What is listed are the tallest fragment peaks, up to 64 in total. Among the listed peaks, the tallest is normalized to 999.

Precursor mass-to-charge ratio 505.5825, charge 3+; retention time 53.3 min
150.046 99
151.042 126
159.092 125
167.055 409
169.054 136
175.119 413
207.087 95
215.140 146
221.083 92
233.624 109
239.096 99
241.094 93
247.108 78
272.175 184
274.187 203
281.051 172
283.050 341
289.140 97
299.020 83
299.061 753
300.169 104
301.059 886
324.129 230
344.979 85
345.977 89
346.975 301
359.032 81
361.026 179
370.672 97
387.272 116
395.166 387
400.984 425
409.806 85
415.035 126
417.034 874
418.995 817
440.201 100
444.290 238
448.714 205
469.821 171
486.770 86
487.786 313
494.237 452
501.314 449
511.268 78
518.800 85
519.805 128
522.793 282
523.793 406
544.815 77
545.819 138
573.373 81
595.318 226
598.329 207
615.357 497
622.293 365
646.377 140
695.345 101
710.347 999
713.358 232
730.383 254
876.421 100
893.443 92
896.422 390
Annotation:
mz,ion
175.12,y1
274.19,y2
387.27,y3
444.29,y4
501.31,y5
615.36,y6
730.38,y7
893.44,y8
324.13,b3
395.17,b4
494.24,b5
622.29,b6
598.33,y6-NH3
713.36,y7-NH3
876.42,y8-NH3
Proposed peptide: ADHAVQYDNGGLVR 99%
Modified residues: none; Formula: C64H99N21O22; Calculated monoisotopic mass: 1513.7274 Da; Precursor mass error: -1.1 ppm; Bond coverage: 11 of 13; Precursor neutral mass: 1513.726 Da

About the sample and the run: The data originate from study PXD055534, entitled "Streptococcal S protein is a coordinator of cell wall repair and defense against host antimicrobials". The origin of the sample is Streptococcus pneumoniae D39. The sample: strain: D39; material: cell lysate; medium: C+Y medium; time: exponential phase (OD600 0.2); extract: GFP-Trap pull-down. For digestion, trypsin was used. Tandem mass spectra were obtained on Orbitrap Exploris 480.